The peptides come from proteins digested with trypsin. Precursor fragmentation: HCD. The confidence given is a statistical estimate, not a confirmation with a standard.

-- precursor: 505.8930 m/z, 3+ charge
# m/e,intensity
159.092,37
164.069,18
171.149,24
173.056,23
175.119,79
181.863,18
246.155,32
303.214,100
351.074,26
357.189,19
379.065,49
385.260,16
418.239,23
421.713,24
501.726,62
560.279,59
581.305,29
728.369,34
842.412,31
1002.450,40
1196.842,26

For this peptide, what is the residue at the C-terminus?
Arginine [R].

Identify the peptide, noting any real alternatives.
GDNNIC[Carbamidomethyl]NFYDKR
Posterior probability: 0.99
Competing matches: none close

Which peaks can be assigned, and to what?
173.056 (b2+) | 175.119 (y1+) | 303.214 (y2+) | 418.239 (y3+) | 421.713 (y6++) | 501.726 (y7++) | 581.305 (y4+) | 728.369 (y5+) | 842.412 (y6+) | 1002.450 (y7+)

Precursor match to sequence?
The calculated m/z comes out at 505.8930, for an error of 0.0 ppm.

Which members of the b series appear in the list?
b2.

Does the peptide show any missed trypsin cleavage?
The chain stayed uncut after K11, which makes 1.